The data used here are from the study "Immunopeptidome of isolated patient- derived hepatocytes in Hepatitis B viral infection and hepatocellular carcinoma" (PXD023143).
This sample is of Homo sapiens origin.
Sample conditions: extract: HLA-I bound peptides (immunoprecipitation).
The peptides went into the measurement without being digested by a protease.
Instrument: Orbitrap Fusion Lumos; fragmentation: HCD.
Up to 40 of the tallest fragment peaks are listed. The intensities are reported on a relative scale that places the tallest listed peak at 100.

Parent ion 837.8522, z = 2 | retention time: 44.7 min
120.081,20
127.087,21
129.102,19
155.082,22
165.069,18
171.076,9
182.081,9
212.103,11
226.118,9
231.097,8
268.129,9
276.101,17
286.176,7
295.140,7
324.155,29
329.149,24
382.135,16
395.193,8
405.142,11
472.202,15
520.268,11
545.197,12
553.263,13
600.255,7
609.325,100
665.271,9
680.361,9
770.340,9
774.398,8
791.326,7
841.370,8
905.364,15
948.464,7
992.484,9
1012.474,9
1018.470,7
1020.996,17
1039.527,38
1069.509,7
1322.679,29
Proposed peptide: M[+15.9949]QEEEKNPNTEFY, confident
Modified residues: oxidation on M1; Cleavages seen: 7 of 12; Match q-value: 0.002; Observed mass: 1673.690 Da; Residues whose order the peaks leave open: M1-Q2, P8-E11
Interpreted peaks: 120.08: imm. F | 182.08: y1 | 212.10: b2-CH4SO | 276.10: b2 | 329.15: y2 | 405.14: b3 | 600.26: b10-H2O++ | 665.27: b11-NH3++ | 770.34: y6 | 791.33: b6 | 841.37: b7-CH4SO | 905.36: b7 | 1012.47: y8